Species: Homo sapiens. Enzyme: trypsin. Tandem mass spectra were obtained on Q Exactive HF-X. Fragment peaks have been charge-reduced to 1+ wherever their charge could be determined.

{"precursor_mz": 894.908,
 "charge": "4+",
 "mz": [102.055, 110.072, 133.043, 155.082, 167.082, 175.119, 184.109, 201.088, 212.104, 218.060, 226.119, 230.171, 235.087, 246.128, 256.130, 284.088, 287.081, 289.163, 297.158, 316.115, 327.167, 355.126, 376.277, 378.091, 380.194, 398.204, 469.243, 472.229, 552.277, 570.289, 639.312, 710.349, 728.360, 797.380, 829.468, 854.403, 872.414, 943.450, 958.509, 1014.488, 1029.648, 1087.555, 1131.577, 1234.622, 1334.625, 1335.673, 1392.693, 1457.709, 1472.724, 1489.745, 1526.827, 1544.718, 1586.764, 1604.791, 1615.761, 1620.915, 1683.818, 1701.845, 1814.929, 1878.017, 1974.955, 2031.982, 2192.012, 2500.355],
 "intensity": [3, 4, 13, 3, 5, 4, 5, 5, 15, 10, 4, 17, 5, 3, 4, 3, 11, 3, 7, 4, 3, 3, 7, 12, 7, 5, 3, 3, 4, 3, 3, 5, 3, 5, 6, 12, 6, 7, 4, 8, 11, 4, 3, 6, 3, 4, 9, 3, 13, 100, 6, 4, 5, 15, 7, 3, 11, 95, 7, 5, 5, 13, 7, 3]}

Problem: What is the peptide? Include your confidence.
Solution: TPGAATASASGAAEDGAC(cam)GC(cam)LPNPGTFEEC(cam)HRK(tmt) (confident, 98%)

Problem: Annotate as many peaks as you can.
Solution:
  102.055 immonium E
  110.072 immonium H
  133.043 immonium C(cam)
  155.082 int PG
  184.109 int PN-CO
  201.088 int AE
  212.104 int PN
  218.060 int C(cam)G
  226.119 int PGA
  230.171 cleaved tag
  256.130 b3
  297.158 int PGAA
  316.115 int AED
  327.167 b4
  376.277 y1
  378.091 int C(cam)GC(cam)
  380.194 b5-H2O
  398.204 b5
  469.243 int PGAATA
  552.277 b7-H2O
  570.289 b7
  639.312 b8-H2O
  710.349 b9-H2O
  728.360 b9
  797.380 b10-H2O
  829.468 y4
  854.403 b11-H2O
  872.414 b11
  943.450 b12
  958.509 y5
  1014.488 b13
  1087.555 y6
  1234.622 y7
  1335.673 y8
  1392.693 y9
  1472.724 y10-NH3
  1489.745 y10
  1586.764 y11-NH3
  1683.818 y12-NH3

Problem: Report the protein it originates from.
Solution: Mitochondrial import receptor subunit TOM40 homolog (TOMM40, O96008), residues 57 to 89.

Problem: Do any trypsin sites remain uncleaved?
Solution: 1 missed: after R32.